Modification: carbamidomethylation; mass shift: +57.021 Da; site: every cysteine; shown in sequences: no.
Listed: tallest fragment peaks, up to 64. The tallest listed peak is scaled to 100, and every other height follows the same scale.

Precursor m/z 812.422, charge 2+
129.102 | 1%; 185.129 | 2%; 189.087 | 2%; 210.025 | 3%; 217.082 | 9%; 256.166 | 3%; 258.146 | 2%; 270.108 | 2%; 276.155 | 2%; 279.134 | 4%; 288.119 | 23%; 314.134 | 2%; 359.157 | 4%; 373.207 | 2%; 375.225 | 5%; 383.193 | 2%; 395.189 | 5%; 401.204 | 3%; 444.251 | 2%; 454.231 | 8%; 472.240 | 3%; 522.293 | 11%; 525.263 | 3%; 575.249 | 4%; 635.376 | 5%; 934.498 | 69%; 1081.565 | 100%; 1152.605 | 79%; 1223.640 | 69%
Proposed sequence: SEALAAFGNGALFVEK, near certain
Mods: none
Elemental formula: C74H114N18O23
Calculated monoisotopic mass: 1622.8304 Da
Bonds covered: 10 of 15
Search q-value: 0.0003
Source protein: Pyruvate carboxylase, mitochondrial (PC, P11498)
Protein positions: 222-237
Taxon: Homo sapiens
Peptide ends: one end was not made by the enzyme
Fragment matches: 1081.565 (y(10)); 1152.605 (y(11)); 1223.640 (y(12)); 934.498 (y(9)); 288.119 (b(3)); 522.293 (y(4)); 217.082 (b(2)); 454.231 (b(5)-H2O); 635.376 (y(5)); 375.225 (y(3)); 472.240 (b(5)); 525.263 (b(6)-H2O); 401.204 (b(4)); 256.166 (ALA internal); 383.193 (b(4)-H2O); 270.108 (b(3)-H2O); 258.146 (y(2)-H2O); 185.129 (AL internal); 373.207 (a(4)); 189.087 (a(2)); 276.155 (y(2)); 129.102 (y(1)-H2O)

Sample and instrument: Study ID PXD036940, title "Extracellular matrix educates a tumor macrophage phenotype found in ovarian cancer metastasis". Organism: Homo sapiens. Decellularized tissue sections; ECM enriched, solubilized in 8 M urea, reduced, alkylated, Lys-C and trypsin digested; label-free nanoUPLC-MS/MS (Orbitrap), Mascot search. Experimental condition: clinical group: ovarian cancer metastasis; extract: ECM enrichment, urea solubilization, trypsin digest. The proteins were cleaved with trypsin. The experiment used Q Exactive as its mass spectrometer.